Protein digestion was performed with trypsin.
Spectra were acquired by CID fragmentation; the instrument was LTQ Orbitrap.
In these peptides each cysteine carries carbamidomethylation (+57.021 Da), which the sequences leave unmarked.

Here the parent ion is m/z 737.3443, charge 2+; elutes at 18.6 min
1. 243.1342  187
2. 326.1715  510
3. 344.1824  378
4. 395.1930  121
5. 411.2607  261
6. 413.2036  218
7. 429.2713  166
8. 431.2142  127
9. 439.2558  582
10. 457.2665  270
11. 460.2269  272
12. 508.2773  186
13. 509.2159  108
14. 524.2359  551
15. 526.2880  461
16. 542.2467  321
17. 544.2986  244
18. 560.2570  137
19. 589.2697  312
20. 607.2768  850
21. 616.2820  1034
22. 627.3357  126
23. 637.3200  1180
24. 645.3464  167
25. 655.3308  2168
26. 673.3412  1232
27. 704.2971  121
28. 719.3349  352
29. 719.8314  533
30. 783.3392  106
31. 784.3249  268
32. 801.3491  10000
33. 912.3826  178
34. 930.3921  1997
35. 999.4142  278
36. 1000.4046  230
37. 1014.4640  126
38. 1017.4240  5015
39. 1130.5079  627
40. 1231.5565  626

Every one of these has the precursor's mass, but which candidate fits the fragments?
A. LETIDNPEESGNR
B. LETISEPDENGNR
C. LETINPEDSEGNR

Chosen: B (LETISEPDENGNR). Matched b and y ions stand at 8 for A, 16 for B and 8 for C.

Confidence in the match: confident, 99%
What each peak is: 243.1342 is b2 | 326.1715 is b3-H2O | 344.1824 is b3 | 429.2713 is a4 | 431.2142 is ETIS internal | 439.2558 is b4-H2O | 457.2665 is b4 | 460.2269 is y4 | 509.2159 is y9^2 | 526.2880 is b5-H2O | 544.2986 is b5 | 589.2697 is y5 | 607.2768 is y11-H2O^2 | 616.2820 is y11^2 | 645.3464 is a6 | 655.3308 is b6-H2O | 673.3412 is b6 | 704.2971 is y6 | 783.3392 is y7-H2O | 784.3249 is y7-NH3 | 801.3491 is y7 | 912.3826 is y8-H2O | 930.3921 is y8 | 999.4142 is y9-H2O | 1000.4046 is y9-NH3 | 1014.4640 is b9 | 1017.4240 is y9 | 1130.5079 is y10 | 1231.5565 is y11